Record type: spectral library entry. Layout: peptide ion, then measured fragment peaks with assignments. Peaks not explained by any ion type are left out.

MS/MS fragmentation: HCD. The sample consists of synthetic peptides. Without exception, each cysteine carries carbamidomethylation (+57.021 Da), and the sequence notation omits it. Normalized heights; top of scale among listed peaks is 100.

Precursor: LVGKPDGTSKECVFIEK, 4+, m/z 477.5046
<pre>
120.081 → 3 <imm F>
129.102 → 41 <y1-H2O>
130.086 → 3 <y1-NH3>
147.113 → 6 <y1>
185.165 → 45 <a2>
186.124 → 28 <internal GK>
213.087 → 1 <internal PD>
213.160 → 11 <b2>
258.145 → 3 <y2-H2O>
276.155 → 4 <y2>
285.192 → 2 <internal VGK>
389.239 → 2 <y3>
398.204 → 2 <y6++>
503.913 → 22 <y13+++>
536.308 → 4 <y4>
546.612 → 5 <y14+++>
565.619 → 68 <y15+++>
570.289 → 2 <y9++>
586.285 → 1 <internal PDGTSK>
598.642 → 76 <y16+++>
635.376 → 1 <y5>
640.320 → 1 <y11-H2O++>
649.328 → 9 <y11++>
706.840 → 5 <y12++>
746.361 → 7 <y13-H2O++>
755.366 → 100 <y13++>
759.886 → 2 <b14++>
795.408 → 2 <y6>
847.926 → 3 <y15++>
924.448 → 3 <y7>
</pre>
Match probability: 99%